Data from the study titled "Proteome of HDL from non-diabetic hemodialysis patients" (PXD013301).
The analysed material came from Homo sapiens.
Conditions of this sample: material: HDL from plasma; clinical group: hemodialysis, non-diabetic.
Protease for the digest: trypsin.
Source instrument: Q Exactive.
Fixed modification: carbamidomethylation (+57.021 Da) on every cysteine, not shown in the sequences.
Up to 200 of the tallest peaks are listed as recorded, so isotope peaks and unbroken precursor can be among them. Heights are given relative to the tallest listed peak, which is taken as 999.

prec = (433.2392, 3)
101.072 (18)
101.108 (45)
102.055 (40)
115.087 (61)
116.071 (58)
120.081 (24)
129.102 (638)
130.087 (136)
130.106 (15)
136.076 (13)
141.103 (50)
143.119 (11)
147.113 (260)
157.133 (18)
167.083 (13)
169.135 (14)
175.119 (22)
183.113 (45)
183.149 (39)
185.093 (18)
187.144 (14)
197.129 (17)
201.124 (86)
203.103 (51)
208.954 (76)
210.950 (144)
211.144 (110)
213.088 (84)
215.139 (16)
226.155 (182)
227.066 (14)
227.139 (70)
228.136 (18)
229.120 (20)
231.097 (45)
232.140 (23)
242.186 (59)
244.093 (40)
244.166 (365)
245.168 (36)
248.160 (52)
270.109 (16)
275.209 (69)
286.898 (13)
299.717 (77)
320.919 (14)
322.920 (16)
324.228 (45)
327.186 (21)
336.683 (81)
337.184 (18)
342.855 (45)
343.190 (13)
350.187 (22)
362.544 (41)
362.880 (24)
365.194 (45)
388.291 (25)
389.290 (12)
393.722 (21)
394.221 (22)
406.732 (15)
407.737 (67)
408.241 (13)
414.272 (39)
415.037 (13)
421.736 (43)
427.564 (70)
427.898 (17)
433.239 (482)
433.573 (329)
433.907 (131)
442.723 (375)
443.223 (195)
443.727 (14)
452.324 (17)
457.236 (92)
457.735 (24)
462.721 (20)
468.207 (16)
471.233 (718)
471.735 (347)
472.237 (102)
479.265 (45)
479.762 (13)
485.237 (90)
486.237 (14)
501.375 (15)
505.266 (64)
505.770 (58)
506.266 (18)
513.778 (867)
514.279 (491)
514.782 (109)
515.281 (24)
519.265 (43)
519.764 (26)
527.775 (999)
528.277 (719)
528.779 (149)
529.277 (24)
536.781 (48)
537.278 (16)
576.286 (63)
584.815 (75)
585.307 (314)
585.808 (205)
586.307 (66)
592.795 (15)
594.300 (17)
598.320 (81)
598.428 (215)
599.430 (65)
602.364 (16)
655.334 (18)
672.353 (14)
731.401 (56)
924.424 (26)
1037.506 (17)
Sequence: PDRFRPDGLPK
Confidence in the match: confident
Mods: none | Elemental formula: C58H92N18O16 | Share of listed intensity explained: 59% | Cleavages seen: 6 of 10 | Protein's organism: Homo sapiens | Measured neutral mass: 1296.696 Da | Stretches of unproven order: P1-D2, R3-R5, P6-D7
Identified fragments: y(1) 147.113 | y(2) 244.166 | y(4) 414.272 | y(9)(3+) 362.544 | b(2) 213.088 | b(5) 672.353 | b(5)(2+) 336.683 | b(7)(2+) 442.723 | b(8)(2+) 471.233 | b(9)(2+) 527.775 | y(1)-H2O 129.102 | y(1)-NH3 130.087 | y(2)-H2O 226.155 | y(2)-NH3 227.139 | b(5)-NH3 655.334 | b(8)-NH3(2+) 462.721 | b(9)-NH3(2+) 519.265 | a(2) 185.093 | prec-NH3(3+) 427.564 | prec(3+) 433.239 | internal LP-CO 183.149 | internal LP 211.144 | internal PDG 270.109 | Imm-K 101.108 | Imm-F 120.081 | y(1)-H2O M+1 130.106 | y(2) M+1 245.168 | b(5)(2+) M+1 337.184 | y(9)(3+) M+1 362.880 | prec-NH3(3+) M+1 427.898 | prec(3+) M+1 433.573 | prec(3+) M+2 433.907 | b(7)(2+) M+1 443.223 | b(7)(2+) M+2 443.727 | b(8)(2+) M+1 471.735 | b(8)(2+) M+2 472.237 | b(9)-NH3(2+) M+1 519.764 | b(9)(2+) M+1 528.277 | b(9)(2+) M+2 528.779 | b(9)(2+) M+3 529.277